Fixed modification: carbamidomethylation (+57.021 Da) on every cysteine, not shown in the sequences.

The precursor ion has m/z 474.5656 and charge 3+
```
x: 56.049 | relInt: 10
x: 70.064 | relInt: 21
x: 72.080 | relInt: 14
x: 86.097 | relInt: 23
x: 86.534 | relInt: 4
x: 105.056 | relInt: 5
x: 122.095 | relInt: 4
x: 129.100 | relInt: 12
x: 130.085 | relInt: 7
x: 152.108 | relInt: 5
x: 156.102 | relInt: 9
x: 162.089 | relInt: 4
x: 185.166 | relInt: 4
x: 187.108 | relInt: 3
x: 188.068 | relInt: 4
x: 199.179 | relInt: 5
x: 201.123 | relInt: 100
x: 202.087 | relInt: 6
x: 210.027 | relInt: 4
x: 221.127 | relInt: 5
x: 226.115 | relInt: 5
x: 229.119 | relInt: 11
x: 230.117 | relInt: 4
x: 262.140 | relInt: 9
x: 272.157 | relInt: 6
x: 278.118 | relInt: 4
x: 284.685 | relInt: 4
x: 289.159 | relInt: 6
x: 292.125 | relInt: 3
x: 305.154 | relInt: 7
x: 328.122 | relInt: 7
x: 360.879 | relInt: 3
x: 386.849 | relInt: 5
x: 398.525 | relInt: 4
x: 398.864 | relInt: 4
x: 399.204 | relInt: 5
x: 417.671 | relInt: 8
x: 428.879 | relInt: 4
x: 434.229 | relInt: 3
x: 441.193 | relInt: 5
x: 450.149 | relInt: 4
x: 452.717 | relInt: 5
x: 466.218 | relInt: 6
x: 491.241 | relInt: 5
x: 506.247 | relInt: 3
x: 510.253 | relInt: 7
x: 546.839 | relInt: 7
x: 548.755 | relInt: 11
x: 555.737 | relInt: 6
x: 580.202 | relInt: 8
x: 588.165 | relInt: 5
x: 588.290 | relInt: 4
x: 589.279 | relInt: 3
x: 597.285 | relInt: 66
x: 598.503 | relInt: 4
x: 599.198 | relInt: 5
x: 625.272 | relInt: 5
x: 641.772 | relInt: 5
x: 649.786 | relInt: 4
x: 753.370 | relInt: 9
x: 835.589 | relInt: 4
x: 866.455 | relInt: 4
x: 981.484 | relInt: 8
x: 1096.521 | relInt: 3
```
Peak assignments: 262.140 = y2 | 510.253 = y4 | 625.272 = y5 | 753.370 = y6 | 866.455 = y7 | 981.484 = y8 | 491.241 = y8²⁺ | 1096.521 = y9 | 548.755 = y9²⁺ | 597.285 = y10²⁺ | 398.525 = y10³⁺ | 229.119 = b2 | 441.193 = b4 | 399.204 = b7²⁺ | 129.100 = y1-H2O | 130.085 = y1-NH3 | 588.290 = y10-H2O²⁺ | 201.123 = a2 | 70.064 = P immonium | 86.097 = L/I immonium | 398.864 = y10³⁺ iso1
Interpretation: DLPDDIKDTFDK (99%)
Modified residues: none | Molecular formula: C62H96N14O24 | Calculated mass: 1420.6722 Da | Intensity explained: 59% | Cleavages seen: 8 of 11 | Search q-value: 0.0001 | Neutral mass: 1420.675 Da

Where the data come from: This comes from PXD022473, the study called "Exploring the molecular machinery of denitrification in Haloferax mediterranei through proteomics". Species: Haloferax mediterranei ATCC 33500. Sample details: strain: R-4 (ATCC 33500); material: membrane fraction (detergent micelles); genotype: wild type; treatment: anaerobic with 50 mM nitrate (denitrifying); time: 6 days anaerobic incubation; medium: 20% salt water with 0.5% yeast extract; extract: Triton X-100 solubilised membrane proteins; method: reversed-phase peptide LC, positive ESI QTOF, Auto MS/MS. The protease used was trypsin. Acquired with CID fragmentation.